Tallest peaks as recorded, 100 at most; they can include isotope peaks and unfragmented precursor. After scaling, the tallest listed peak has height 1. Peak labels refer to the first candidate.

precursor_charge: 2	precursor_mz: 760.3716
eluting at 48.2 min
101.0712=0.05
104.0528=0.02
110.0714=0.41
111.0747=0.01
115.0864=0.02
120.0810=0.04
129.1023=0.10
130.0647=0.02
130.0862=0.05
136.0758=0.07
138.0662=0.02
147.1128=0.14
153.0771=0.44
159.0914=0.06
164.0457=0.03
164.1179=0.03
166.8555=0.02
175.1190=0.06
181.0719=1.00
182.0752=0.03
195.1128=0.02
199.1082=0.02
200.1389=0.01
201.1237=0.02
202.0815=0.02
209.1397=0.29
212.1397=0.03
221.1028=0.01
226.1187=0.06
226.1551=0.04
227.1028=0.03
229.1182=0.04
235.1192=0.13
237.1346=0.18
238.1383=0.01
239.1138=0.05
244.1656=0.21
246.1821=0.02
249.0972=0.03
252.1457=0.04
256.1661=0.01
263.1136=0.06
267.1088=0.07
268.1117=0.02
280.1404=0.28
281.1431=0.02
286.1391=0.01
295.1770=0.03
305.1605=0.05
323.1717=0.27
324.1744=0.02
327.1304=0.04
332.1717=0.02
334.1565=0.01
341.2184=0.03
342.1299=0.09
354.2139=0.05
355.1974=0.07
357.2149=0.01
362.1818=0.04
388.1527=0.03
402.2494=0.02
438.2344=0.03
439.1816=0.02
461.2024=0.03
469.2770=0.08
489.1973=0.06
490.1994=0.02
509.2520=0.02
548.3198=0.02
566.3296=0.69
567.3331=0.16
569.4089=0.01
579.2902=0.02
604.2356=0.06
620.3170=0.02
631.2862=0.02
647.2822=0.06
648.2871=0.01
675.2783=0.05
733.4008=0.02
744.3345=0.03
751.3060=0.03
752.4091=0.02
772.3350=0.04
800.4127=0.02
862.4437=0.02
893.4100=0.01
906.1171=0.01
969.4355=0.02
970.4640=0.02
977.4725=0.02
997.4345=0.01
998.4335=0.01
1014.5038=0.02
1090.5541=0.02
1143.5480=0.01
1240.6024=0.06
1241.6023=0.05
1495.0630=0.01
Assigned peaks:
- 147.1128: y1
- 244.1656: y2
- 469.2770: y4
- 566.3296: y5
- 752.4091: y6
- 1014.5038: y8
- 1143.5480: y9
- 1240.6024: y10
- 181.0719: b1
- 280.1404: b2
- 129.1023: y1-18
- 130.0862: y1-17
- 226.1551: y2-18
- 354.2139: y3-18
- 355.1974: y3-17
- 153.0771: a1
- 252.1457: a2
- 195.1128: int. PP
- 199.1082: int. PE-28
- 226.1187: int. PQ
- 227.1028: int. PE
- 323.1717: int. PPQ
- 334.1565: int. FW
- 342.1299: int. PED
- 489.1973: int. PEDF
- 509.2520: int. WPPQ
- 675.2783: int. PEDFW
- 772.3350: int. PEDFWP
- 101.0712: immonium Q
- 110.0714: immonium H
- 120.0810: immonium F
- 159.0914: immonium W
- 111.0747: immonium H+i
- 182.0752: b1+i
- 281.1431: b2+i
- 324.1744: int. PPQ+i
- 490.1994: int. PEDF+i
- 567.3331: y5+i
- 1241.6023: y10+i
Top candidate: (carb)-HVPEDFWPPQPK
Estimated probability: 0.99
Theoretical neutral mass: 1518.7256 Da; Cleavages seen: 9 of 11; Protein: Protein flightless-1 homolog (FLII, Q13045); Residues: 716-727; Precursor neutral mass: 1518.729 Da; Order not fixed by the main ion series: D5-F6, P9-Q10

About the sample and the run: Biological source: Homo sapiens. Recorded for this sample: clinical group: histologically normal; time: adult; material: monocytes; extract: basic reversed-phase peptide fractionation; method: basic reversed-phase fractionation, LTQ Orbitrap Velos; fraction: 09. The proteins underwent trypsin digestion. The fragments were produced by HCD.